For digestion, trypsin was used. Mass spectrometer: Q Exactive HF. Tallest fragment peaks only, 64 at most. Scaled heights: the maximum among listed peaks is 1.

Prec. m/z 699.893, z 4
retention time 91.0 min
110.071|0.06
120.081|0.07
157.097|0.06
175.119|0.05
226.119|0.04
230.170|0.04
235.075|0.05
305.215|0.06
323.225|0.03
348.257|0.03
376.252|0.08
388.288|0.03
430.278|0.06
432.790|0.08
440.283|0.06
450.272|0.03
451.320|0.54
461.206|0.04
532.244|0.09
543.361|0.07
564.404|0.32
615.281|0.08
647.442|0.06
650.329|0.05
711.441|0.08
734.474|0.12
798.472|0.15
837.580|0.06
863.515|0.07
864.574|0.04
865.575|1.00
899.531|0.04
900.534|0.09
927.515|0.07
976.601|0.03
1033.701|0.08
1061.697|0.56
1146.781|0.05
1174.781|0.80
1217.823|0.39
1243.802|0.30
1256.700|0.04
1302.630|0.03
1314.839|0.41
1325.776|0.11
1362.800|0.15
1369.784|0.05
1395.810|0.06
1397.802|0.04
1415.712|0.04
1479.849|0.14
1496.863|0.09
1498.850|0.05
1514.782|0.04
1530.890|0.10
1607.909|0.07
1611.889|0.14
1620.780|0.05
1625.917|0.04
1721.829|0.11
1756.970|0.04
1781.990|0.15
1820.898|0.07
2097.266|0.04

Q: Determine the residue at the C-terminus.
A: K, that is, lysine.

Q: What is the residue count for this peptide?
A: Length: 17 residues.

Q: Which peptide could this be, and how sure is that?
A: (tmtpro)-AGK(tmtpro)PVIC(triox)ATQMLESM(ox)IK(tmtpro) 90%

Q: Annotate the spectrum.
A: 865.575 -> b3, 1174.781 -> b6, 1061.697 -> b5, 451.320 -> y1, 564.404 -> y2, 798.472 -> y4, 1479.849 -> b9-H2O, 734.474 -> y4-CH4SO, 1325.776 -> b7, 532.244 -> PVIC(triox)A internal, 376.252 -> b1, 1033.701 -> a5, 711.441 -> y3, 927.515 -> y5, 1607.909 -> b10-H2O, 863.515 -> y5-CH4SO, 647.442 -> y3-CH4SO, 837.580 -> a3, 305.215 -> cleaved tag, 1146.781 -> a6, 235.075 -> SM(ox) internal, 1756.970 -> b11, 1625.917 -> b10, 461.206 -> PVIC(triox) internal, 348.257 -> a1, 976.601 -> y6-CH4SO

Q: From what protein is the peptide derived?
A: Pyruvate kinase PKM (Pkm, P11980), residues 320 to 336; number of other genes with the same peptide: 3.

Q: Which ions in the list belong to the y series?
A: y1, y2, y3, y4 and y5.

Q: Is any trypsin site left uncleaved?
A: Missed cleavages: none.